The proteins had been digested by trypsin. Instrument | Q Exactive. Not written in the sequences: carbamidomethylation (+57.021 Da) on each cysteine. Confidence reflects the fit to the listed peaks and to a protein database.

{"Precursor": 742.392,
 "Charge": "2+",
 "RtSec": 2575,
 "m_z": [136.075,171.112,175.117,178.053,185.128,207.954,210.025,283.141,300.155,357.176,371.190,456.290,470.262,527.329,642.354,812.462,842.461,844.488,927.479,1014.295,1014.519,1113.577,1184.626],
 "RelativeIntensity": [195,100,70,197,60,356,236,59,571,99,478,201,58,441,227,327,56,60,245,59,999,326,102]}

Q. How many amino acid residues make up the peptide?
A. It contains 15 residues.

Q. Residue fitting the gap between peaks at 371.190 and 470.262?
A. Between the peaks lies a gap of 99.072, matching valine (V), for which the residue mass is 99.068.

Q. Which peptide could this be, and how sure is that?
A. ADIAVSDGLDAPALR - 0.99

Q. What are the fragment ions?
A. 1014.519 is y10 | 300.155 is b3 | 371.190 is b4 | 527.329 is y5 | 812.462 is y8 | 1113.577 is y11 | 927.479 is y9 | 642.354 is y6 | 456.290 is y4 | 1184.626 is y12 | 171.112 is AV internal | 357.176 is GLDA internal | 175.117 is y1 | 185.128 is IA internal | 470.262 is b5

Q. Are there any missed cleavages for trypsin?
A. Missed cleavages: none.

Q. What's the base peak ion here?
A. The m/z 1014.519 peak is y10, meaning the last 10 residues (SDGLDAPALR), charge 1+.

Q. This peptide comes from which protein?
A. DUF885 domain-containing protein (RAM_15115, A0A9R0NVR3), residues 1747 to 1761.

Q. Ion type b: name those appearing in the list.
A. b3, b4 and b5.